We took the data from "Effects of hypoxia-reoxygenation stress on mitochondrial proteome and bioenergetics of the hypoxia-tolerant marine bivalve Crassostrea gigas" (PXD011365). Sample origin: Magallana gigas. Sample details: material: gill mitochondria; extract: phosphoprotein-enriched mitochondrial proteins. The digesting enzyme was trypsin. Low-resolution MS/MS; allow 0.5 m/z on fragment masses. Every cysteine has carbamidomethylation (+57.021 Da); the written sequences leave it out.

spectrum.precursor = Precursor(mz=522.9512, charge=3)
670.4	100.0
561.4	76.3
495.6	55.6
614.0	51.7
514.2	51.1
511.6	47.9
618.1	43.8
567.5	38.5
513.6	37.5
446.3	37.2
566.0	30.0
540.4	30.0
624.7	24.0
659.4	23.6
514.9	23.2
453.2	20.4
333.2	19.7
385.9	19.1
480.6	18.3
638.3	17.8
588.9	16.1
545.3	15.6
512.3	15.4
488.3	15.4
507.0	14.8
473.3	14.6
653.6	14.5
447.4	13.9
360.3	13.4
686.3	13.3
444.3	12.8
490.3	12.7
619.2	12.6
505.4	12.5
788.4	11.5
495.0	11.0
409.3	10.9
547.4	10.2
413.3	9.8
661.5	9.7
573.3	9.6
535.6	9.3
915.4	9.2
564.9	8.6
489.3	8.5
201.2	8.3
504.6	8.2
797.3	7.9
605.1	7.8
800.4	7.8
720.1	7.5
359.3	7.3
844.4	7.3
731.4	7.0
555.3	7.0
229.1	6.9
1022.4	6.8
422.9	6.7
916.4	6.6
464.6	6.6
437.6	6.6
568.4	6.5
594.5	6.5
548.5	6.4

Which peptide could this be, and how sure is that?
GAVLFGHDPQVIASR
Probability: 0.99

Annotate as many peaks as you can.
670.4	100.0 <y12++>
561.4	76.3 <b11++>
495.6	55.6 <n/a>
614.0	51.7 <y11++>
514.2	51.1 <n/a>
511.6	47.9 <b10++ or y9++>
618.1	43.8 <b12++>
567.5	38.5 <n/a>
513.6	37.5 <n/a>
446.3	37.2 <y4>
566.0	30.0 <n/a>
540.4	30.0 <y10++>
624.7	24.0 <n/a>
659.4	23.6 <n/a>
514.9	23.2 <n/a>
453.2	20.4 <n/a>
333.2	19.7 <y3>
385.9	19.1 <y7++>
480.6	18.3 <y13+++>
638.3	17.8 <n/a>
588.9	16.1 <n/a>
545.3	15.6 <b6 or y5>
512.3	15.4 <n/a>
488.3	15.4 <b5>
507.0	14.8 <n/a>
473.3	14.6 <n/a>
653.6	14.5 <b13++>
447.4	13.9 <y4 isotope>
360.3	13.4 <n/a>
686.3	13.3 <n/a>
444.3	12.8 <n/a>
490.3	12.7 <n/a>
619.2	12.6 <n/a>
505.4	12.5 <n/a>
788.4	11.5 <n/a>
495.0	11.0 <n/a>
409.3	10.9 <n/a>
547.4	10.2 <n/a>
413.3	9.8 <n/a>
661.5	9.7 <y12-H2O++>
573.3	9.6 <n/a>
535.6	9.3 <n/a>
915.4	9.2 <n/a>
564.9	8.6 <n/a>
489.3	8.5 <n/a>
201.2	8.3 <n/a>
504.6	8.2 <n/a>
797.3	7.9 <b8>
605.1	7.8 <n/a>
800.4	7.8 <n/a>
720.1	7.5 <y13++>
359.3	7.3 <n/a>
844.4	7.3 <n/a>
731.4	7.0 <n/a>
555.3	7.0 <n/a>
229.1	6.9 <n/a>
1022.4	6.8 <n/a>
422.9	6.7 <n/a>
916.4	6.6 <n/a>
464.6	6.6 <n/a>
437.6	6.6 <n/a>
568.4	6.5 <n/a>
594.5	6.5 <n/a>
548.5	6.4 <n/a>

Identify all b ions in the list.
b5, b8, b11, b12 and b13.